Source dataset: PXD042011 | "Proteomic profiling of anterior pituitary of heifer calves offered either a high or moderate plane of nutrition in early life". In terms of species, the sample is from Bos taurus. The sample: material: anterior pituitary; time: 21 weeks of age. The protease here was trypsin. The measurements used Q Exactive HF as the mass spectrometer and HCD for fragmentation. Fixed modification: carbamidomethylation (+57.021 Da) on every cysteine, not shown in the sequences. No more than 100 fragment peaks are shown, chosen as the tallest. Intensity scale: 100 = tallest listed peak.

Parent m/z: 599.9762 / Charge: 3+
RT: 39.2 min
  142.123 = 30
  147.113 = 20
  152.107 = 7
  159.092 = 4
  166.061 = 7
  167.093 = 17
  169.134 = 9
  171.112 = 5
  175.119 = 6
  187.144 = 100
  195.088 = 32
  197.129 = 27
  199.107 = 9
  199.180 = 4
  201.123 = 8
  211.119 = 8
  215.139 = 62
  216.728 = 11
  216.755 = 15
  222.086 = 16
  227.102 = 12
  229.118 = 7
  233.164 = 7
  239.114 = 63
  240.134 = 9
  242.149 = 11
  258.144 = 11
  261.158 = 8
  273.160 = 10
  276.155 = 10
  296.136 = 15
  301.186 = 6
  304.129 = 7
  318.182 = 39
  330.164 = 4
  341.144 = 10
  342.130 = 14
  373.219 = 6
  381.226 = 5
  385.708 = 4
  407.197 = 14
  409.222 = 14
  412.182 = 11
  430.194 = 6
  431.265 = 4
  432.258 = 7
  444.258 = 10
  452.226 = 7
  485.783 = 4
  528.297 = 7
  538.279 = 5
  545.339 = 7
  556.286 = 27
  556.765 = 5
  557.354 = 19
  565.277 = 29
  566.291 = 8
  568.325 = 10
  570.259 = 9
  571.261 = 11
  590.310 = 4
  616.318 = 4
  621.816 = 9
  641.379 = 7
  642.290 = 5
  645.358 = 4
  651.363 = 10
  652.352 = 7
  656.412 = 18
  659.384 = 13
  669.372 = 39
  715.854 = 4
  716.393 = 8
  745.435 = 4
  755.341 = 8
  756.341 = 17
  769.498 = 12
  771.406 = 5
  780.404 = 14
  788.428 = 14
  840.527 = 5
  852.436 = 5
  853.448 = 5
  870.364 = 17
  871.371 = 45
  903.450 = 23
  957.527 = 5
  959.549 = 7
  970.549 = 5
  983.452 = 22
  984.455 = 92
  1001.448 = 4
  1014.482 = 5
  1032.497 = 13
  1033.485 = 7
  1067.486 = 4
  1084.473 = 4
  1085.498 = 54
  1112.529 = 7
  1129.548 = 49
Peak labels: 147.11 y1 +K, 276.16 y2 +E, 432.26 y3 +R, 545.34 y4 +L, 659.38 y5 +N, 788.43 y6 +E, 903.45 y7 +D, 452.23 y7²⁺, 1032.50 y8 +E, 1129.55 y9 +P, 565.28 y9²⁺, 621.82 y10²⁺ +L, 780.40 y13²⁺ +GLF, 566.29 y14³⁺ +H, 239.11 b2 +TH, 296.14 b3 +G, 409.22 b4 +L, 556.29 b5 +F, 669.37 b6 +L, 258.14 y2-H2O, 641.38 y5-H2O, 771.41 y6-NH3, 385.71 y6-H2O²⁺, 1014.48 y8-H2O, 1112.53 y9-NH3, 556.77 y9-NH3²⁺, 538.28 b5-H2O, 651.36 b6-H2O, 211.12 a2, 381.23 a4, 528.30 a5, 318.18 int. GLF, 342.13 int. PED, 431.27 int. GLFL
Sequences that fit:
  THGLFLPEDENLREK (firm)
Mods: none; Explained intensity: 36%; Protein: Aspartyl/asparaginyl beta-hydroxylase (ASPH, Q28056); Protein's organism: Bos taurus; Measured neutral mass: 1796.907 Da; Order not shown by the fragments: none
Likely also present: ETQALVLAPTR (2+, m/z 599.84): 175.12 y1, 373.22 y3, 430.19 b4, 444.26 y4, 656.41 y6, 769.50 y7, 840.53 y8